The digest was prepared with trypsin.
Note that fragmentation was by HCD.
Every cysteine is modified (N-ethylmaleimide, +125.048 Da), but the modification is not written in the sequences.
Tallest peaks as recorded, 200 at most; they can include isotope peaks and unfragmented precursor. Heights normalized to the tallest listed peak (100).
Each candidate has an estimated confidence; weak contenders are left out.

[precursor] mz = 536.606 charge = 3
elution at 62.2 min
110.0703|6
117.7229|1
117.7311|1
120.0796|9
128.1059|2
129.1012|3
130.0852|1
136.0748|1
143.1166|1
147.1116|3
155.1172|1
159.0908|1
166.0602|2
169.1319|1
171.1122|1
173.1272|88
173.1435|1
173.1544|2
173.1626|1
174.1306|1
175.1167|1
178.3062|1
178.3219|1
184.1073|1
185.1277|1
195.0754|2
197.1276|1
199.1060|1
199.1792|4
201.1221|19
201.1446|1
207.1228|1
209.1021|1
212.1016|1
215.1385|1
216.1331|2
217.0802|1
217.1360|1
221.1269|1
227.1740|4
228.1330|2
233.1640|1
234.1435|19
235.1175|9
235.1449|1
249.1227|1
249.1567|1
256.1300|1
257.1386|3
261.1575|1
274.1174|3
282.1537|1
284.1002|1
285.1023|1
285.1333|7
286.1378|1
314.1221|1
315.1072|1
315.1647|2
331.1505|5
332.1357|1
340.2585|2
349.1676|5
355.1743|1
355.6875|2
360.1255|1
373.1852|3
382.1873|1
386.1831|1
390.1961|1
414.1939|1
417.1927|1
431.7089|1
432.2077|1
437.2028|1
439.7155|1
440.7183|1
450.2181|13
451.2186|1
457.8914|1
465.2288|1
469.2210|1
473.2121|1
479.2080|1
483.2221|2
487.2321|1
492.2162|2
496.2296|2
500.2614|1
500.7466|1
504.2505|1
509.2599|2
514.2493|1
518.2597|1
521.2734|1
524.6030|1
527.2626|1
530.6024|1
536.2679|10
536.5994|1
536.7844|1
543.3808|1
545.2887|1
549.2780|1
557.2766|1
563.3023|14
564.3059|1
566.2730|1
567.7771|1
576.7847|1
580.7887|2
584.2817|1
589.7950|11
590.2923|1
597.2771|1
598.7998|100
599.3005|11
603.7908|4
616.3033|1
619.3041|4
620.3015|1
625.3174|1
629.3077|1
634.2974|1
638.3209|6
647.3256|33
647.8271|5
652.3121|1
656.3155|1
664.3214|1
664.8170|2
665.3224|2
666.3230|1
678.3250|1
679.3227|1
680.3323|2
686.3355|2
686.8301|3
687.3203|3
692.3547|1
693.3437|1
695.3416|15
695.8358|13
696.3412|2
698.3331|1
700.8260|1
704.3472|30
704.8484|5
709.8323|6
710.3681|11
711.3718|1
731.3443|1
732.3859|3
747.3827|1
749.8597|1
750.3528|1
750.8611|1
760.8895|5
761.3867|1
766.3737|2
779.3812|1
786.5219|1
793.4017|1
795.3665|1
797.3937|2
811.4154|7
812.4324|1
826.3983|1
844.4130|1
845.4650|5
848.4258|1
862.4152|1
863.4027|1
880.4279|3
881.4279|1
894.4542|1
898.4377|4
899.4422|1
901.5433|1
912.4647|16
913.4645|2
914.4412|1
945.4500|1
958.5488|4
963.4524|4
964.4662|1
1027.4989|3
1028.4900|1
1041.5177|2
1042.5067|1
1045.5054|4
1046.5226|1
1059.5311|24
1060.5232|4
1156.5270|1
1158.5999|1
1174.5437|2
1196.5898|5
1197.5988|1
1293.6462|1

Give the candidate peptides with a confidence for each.
SLNPHFTTFLTDSK (confidence 99%)

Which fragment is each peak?
598.7998 [y(10)++], 173.1272 [a(2)], 647.3256 [y(11)++], 704.3472 [y(12)++], 1059.5311 [y(9)], 234.1435 [y(2)], 201.1221 [b(2)], 912.4647 [y(8)], 695.3416 [y(12)-H2O++], 563.3023 [y(5)], 450.2181 [y(4)], 599.3005 [y(10)++ 13C], 710.3681 [y(6)], 589.7950 [y(10)-H2O++], 235.1175 [internal PH], 120.0796 [immonium F], 285.1333 [internal HF], 811.4154 [y(7)], 638.3209 [y(11)-H2O++], 110.0703 [immonium H], 1196.5898 [y(10)], 349.1676 [y(3)], 647.8271 [y(11)++ 13C], 704.8484 [y(12)++ 13C], 760.8895 [y(13)++], 898.4377 [b(8)], 1045.5054 [b(9)], 129.1012 [y(1)-H2O], 257.1386 [internal HF-CO], 147.1116 [y(1)], 880.4279 [b(8)-H2O], 1027.4989 [b(9)-H2O], 216.1331 [y(2)-H2O], 496.2296 [internal NPHF], 1041.5177 [y(9)-H2O], 797.3937 [b(7)], 355.6875 [y(6)++], 913.4645 [y(8) 13C], 315.1647 [b(3)], 228.1330 [internal LN], 221.1269 [internal FT-CO], 549.2780 [b(5)], 894.4542 [y(8)-H2O], 233.1640 [internal FL-CO], 761.3867 [y(13)++ 13C], 564.3059 [y(5) 13C], 386.1831 [internal HFT], 282.1537 [y(5)++], 514.2493 [b(9)-H2O++], 590.2923 [y(10)-H2O++ 13C], 249.1227 [internal FT], 207.1228 [internal PH-CO], 130.0852 [y(1)-NH3], 432.2077 [y(4)-H2O], 545.2887 [y(5)-H2O], 779.3812 [b(7)-H2O], 382.1873 [internal PHF], 184.1073 [internal NP-CO], 215.1385 [internal LT], 212.1016 [internal NP], 261.1575 [internal FL], 1293.6462 [y(11)], 1197.5988 [y(10) 13C], 451.2186 [y(4) 13C], 881.4279 [b(8)-H2O 13C], 692.3547 [y(6)-H2O], 679.3227 [b(6)-NH3], 197.1276 [internal LT-H2O], 530.6024 [precursor-H2O+++], 899.4422 [b(8) 13C], 793.4017 [y(7)-H2O], 711.3718 [y(6) 13C], 1042.5067 [y(9)-NH3], 584.2817 [internal PHFTT], 693.3437 [y(6)-NH3], 235.1449 [y(2) 13C], 731.3443 [b(13)++], 286.1378 [internal HF 13C], 1158.5999 [b(10)], 390.1961 [b(7)-H2O++], 417.1927 [internal LTDS], 217.0802 [internal TD], 217.1360 [y(2)-H2O 13C], 440.7183 [b(8)-H2O++]

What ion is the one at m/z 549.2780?
m/z 549.2780 is assigned as b(5), that is, the first 5 residues (SLNPH), charge 1+.

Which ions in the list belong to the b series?
b2, b3, b5, b7, b8, b9, b10 and b13.

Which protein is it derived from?
Epoxide hydrolase (AAT19DRAFT_12468, A0A2T0AGD5, Rhodotorula toruloides), residues 335 to 348 (other genes whose proteins hold it: 2).

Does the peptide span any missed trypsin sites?
Missed sites: 0.